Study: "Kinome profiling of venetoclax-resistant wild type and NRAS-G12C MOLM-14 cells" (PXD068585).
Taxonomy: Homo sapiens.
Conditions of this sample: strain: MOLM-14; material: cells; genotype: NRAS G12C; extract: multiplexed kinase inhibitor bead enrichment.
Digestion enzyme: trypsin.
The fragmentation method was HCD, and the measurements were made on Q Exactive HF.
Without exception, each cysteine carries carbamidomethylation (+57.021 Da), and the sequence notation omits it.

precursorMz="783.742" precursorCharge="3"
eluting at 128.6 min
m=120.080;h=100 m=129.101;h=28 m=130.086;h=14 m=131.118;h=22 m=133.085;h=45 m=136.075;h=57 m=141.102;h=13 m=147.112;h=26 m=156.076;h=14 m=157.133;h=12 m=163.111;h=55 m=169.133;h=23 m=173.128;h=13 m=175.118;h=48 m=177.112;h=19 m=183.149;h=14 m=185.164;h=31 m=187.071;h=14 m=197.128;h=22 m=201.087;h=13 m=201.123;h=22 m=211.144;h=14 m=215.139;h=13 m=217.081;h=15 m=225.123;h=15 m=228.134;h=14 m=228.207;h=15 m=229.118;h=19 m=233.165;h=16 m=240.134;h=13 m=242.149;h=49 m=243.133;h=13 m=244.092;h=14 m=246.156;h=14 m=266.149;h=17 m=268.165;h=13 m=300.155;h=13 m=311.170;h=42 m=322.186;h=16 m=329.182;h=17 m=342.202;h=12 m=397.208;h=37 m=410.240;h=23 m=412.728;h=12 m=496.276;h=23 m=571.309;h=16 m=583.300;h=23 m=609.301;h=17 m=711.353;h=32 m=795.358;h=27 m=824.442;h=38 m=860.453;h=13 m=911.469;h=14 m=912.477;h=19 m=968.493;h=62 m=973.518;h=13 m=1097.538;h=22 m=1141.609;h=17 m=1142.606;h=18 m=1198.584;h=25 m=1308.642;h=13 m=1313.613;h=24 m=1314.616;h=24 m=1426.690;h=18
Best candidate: IQSVPVAEVLDTEGSIQNFFR, probability 99%
Calculated monoisotopic mass: 2348.2012 Da
Backbone bonds with an ion: 14 of 20
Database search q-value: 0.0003
Species: Homo sapiens
Order not shown by the fragments: I1-Q2, V4-E8, N18-F19
Explained peaks:
- 120.080: F immonium
- 175.118: y1
- 225.123: b2-17
- 242.149: b2
- 268.165: int. PVA
- 300.155: int. VAE
- 311.170: b3-18
- 322.186: y2
- 329.182: b3
- 342.202: int. EVL
- 397.208: int. PVAE
- 410.240: b4-18
- 412.728: y6^2
- 496.276: int. PVAEV
- 583.300: y4
- 711.353: y5
- 824.442: b8
- 911.469: y7
- 968.493: y8
- 1097.538: y9
- 1198.584: y10
- 1313.613: y11
- 1314.616: y11 13C
- 1426.690: y12